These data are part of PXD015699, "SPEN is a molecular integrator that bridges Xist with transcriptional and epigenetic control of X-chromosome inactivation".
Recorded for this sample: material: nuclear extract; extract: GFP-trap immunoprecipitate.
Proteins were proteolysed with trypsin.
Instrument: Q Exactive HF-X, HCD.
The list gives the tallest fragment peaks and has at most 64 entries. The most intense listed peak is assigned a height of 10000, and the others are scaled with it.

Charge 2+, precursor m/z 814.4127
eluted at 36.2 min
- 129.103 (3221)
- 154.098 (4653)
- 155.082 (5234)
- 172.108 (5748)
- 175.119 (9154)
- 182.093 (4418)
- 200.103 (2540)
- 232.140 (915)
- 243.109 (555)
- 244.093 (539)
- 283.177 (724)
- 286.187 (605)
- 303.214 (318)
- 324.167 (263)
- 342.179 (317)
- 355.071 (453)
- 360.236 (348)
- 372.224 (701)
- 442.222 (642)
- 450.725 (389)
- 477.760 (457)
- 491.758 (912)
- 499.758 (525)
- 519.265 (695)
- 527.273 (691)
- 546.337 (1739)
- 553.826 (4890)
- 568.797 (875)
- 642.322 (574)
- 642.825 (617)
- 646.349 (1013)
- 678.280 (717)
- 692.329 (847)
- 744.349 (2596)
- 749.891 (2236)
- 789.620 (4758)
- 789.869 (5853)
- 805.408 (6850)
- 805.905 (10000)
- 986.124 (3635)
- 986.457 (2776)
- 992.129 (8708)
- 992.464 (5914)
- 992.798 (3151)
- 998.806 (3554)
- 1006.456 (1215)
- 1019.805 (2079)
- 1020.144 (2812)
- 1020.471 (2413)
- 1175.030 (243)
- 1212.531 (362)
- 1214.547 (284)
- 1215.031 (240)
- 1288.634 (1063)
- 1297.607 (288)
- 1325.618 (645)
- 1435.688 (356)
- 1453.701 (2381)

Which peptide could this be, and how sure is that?
ENYDRGYSNLLKR, 99%

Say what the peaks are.
175.119	y_1+
244.093	b_2+
286.187	y_2-NH3+
303.214	y_2+
553.826	y_9++
678.280	b_5+
749.891	y_12++
805.408	precursor-H2O++
805.905	precursor-NH3++
1212.531	b_10+
1325.618	b_11+
1435.688	b_12-H2O+
1453.701	b_12+

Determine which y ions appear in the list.
y1, y2, y9 and y12.

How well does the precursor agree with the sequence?
Error -0.4 ppm vs. calculated m/z 814.4130.